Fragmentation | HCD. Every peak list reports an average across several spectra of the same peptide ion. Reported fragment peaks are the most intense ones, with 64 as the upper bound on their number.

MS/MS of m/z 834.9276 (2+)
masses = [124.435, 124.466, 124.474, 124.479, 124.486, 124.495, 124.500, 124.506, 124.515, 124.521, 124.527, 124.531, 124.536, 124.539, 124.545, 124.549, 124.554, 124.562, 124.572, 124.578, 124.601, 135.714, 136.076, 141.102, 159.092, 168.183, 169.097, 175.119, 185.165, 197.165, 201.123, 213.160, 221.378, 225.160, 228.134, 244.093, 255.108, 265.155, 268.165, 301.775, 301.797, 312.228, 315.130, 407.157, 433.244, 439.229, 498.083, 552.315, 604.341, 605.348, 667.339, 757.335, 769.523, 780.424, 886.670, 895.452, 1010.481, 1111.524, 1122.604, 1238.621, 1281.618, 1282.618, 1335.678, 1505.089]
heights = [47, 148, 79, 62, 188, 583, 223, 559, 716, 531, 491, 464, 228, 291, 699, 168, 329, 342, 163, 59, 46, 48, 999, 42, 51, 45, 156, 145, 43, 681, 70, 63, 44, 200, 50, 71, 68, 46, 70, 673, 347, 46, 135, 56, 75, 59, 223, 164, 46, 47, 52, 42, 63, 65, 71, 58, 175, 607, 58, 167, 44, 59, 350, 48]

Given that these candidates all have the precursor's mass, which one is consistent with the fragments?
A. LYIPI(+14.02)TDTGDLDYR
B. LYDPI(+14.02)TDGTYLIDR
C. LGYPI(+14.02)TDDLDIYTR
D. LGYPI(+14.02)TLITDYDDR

C, peptide LGYPI(+14.02)TDDLDIYTR.

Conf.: 99%
What each peak is: 136.08 immonium Y; 175.12 y1; 439.23 y3; 552.32 y4; 667.34 y5; 780.42 y6; 895.45 y7; 1010.48 y8; 1111.52 y9; 1238.62 y10; 1335.68 y11